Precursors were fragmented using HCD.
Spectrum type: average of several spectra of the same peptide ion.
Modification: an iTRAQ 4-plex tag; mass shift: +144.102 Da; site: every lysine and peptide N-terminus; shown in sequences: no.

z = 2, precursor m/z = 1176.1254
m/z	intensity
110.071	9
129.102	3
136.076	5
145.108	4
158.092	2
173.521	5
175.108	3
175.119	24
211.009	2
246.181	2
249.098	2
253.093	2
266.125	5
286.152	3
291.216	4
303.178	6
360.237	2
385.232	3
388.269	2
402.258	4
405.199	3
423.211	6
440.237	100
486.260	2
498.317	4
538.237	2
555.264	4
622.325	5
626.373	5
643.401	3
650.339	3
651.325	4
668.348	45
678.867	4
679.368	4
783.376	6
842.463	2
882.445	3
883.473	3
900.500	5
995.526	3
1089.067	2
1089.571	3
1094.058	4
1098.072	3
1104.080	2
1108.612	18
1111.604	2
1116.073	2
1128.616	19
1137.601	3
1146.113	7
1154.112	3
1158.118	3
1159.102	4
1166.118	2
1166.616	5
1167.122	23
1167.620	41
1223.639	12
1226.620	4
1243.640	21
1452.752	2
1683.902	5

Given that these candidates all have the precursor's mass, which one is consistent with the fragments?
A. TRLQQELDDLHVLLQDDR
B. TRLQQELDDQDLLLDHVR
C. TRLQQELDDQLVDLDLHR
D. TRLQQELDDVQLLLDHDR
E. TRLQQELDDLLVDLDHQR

E, which is TRLQQELDDLLVDLDHQR. The number of matched b and y ions is 12 for A, 10 for B, 10 for C, 10 for D and 20 for E.

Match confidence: 0.99
Annotated peaks: y1 = 175.119 | y2 = 303.178 | y3 = 440.237 | y4 = 555.264 | y5 = 668.348 | y6 = 783.376 | y7 = 882.445 | y8 = 995.526 | y9 = 1108.612 | y10 = 1223.639 | b2 = 402.258 | b4 = 643.401 | b6 = 900.500 | b8 = 1128.616 | b9 = 1243.640 | b9²⁺ = 622.325 | b10²⁺ = 678.867 | b13 = 1683.902 | b13²⁺ = 842.463 | b17²⁺ = 1089.067 | y1-NH3 = 158.092 | y2-NH3 = 286.152 | y3-NH3 = 423.211 | y4-NH3 = 538.237 | y5-H2O = 650.339 | y5-NH3 = 651.325 | b2-NH3 = 385.232 | b3-NH3 = 498.317 | b4-NH3 = 626.373 | b6-NH3 = 883.473 | b9-NH3 = 1226.620 | parent-H2O²⁺ = 1167.122 | parent-NH3²⁺ = 1167.620 | int(DH) = 253.093 | int(HQ) = 266.125 | immonium H = 110.071 | tag ion = 145.108 | b10²⁺ 13C = 679.368 | b17²⁺ 13C = 1089.571